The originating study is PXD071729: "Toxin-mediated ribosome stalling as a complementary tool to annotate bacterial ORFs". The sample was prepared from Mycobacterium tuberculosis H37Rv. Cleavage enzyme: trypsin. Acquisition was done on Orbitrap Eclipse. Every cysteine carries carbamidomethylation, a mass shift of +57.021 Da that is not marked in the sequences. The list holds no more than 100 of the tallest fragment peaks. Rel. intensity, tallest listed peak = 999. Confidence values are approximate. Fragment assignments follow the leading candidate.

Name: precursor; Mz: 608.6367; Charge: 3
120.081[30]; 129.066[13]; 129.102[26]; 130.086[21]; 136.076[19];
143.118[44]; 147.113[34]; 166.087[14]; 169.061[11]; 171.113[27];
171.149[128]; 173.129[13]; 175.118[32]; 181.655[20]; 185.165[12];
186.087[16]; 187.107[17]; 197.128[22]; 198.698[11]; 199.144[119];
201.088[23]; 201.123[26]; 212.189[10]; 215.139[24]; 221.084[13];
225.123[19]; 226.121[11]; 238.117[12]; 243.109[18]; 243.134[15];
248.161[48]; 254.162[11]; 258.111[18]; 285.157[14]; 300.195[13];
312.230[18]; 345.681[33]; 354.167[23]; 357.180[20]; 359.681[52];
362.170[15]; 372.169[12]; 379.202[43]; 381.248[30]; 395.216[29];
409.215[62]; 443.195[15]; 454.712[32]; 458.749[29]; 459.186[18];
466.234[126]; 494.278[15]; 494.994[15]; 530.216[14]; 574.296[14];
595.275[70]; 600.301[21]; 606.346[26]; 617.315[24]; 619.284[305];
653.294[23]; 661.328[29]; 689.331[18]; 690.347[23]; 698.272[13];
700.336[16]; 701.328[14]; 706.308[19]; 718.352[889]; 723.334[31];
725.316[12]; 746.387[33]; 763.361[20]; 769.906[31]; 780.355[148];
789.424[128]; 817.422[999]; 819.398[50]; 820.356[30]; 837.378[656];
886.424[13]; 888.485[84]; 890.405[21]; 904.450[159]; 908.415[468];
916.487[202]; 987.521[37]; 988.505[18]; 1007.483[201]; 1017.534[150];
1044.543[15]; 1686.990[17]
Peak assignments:
| m/z | ion |
|---|---|
| 147.113 | y1 +K |
| 248.161 | y2 +T |
| 379.202 | y3 +M |
| 466.234 | y4 +S |
| 595.275 | y5 +E |
| 723.334 | y6 +Q |
| 362.170 | y6++ |
| 780.355 | y7 +G |
| 837.378 | y8 +G |
| 908.415 | y9 +A |
| 454.712 | y9++ |
| 1007.483 | y10 +V |
| 619.284 | b5 |
| 718.352 | b6 +V |
| 359.681 | b6++ |
| 817.422 | b7 +V |
| 409.215 | b7++ |
| 916.487 | b8 +V |
| 458.749 | b8++ |
| 987.521 | b9 +A |
| 1044.543 | b10 +G |
| 129.102 | y1-H2O |
| 130.086 | y1-NH3 |
| 706.308 | y6-NH3 |
| 820.356 | y8-NH3 |
| 890.405 | y9-H2O |
| 700.336 | b6-H2O |
| 701.328 | b6-NH3 |
| 789.424 | a7 |
| 129.066 | internal AG |
| 143.118 | internal VA-CO |
| 171.113 | internal VA |
| 186.087 | internal GQ |
| 243.109 | internal GGQ |
| 285.157 | internal VAGG |
| 120.081 | imm(F) |
Peptide call: AREFDVVVAGGQESMTK - 99%
Mods: none
Theoretical neutral mass: 1822.8883 Da
Explained intensity: 75%
Bond coverage: 12 of 16
Residues the ladder does not order: A1-D5
Probable second peptide in the scan: VVLSVGSNLGDR [z=2] - y1 175.118, b2 199.144, b3 312.230, y5 574.296, y6 661.328, y9 904.450, y10 1017.534